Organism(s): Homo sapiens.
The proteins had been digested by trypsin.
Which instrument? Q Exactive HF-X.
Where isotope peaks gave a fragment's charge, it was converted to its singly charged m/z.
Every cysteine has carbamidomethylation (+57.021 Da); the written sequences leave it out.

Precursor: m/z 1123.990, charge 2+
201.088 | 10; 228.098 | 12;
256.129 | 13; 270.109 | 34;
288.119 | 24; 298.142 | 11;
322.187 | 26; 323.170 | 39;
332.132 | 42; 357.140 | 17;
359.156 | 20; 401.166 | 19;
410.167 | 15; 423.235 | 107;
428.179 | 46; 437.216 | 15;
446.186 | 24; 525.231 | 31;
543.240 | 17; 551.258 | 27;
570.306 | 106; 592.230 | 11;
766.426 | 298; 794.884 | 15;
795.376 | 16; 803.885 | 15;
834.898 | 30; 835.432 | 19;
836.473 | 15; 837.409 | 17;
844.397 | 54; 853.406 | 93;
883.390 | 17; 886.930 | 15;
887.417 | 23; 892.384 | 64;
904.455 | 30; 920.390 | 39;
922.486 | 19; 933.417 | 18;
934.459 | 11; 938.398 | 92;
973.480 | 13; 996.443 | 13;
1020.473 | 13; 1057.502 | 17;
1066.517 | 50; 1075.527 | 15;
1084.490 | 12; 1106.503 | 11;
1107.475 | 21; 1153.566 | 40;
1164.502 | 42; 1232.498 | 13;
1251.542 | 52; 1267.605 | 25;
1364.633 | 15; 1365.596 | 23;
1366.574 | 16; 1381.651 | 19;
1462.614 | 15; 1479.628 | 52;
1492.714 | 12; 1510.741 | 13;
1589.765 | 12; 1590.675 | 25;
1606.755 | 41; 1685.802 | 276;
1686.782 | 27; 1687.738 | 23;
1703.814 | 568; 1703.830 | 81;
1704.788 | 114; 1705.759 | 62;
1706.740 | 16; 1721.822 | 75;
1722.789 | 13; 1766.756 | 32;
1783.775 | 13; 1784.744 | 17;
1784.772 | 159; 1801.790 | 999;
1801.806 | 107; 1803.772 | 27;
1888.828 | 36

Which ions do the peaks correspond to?
y2 +FR at 322.187, y3 +T at 423.235, y4 +F at 570.306, y6 +PV at 766.426, y7 +S(ph) at 933.417, y9 +SS at 1107.475, y10 +G at 1164.502, y11 +S at 1251.542, y12 +N at 1365.596, y13 +N at 1479.628, y16 +PPQ at 1801.790, y17 +S at 1888.828, b3 +GTE at 288.119, b4 +A at 359.156, b5 +S at 446.186, b6 +P at 543.240, b10 at 996.443, y8-H3PO4 at 922.486, y10-H3PO4 at 1066.517, y11-H3PO4 at 1153.566, y12-H3PO4 at 1267.605, y13-H3PO4 at 1381.651, y13-NH3 at 1462.614, y14-NH3 at 1590.675, y15-H3PO4 at 1606.755, y15-H3PO4++ at 803.885, y16-H3PO4 at 1703.814, y16-H2O at 1783.775, y16-NH3 at 1784.772, y16-H2O++ at 892.384, b3-H2O at 270.109, b5-H2O at 428.179, b6-H2O at 525.231, int. EA at 201.088, int. ASP at 256.129, int. PPQ at 323.170, int. PPQN at 437.216, int. PPQNN at 551.258

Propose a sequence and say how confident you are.
GTEASPPQNNSGSSS(ph)PVFTFR (prob. 98%)

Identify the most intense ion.
Identity of m/z 1801.790: y16 - the last 16 residues (PPQNNSGSSSPVFTFR), charge 1+.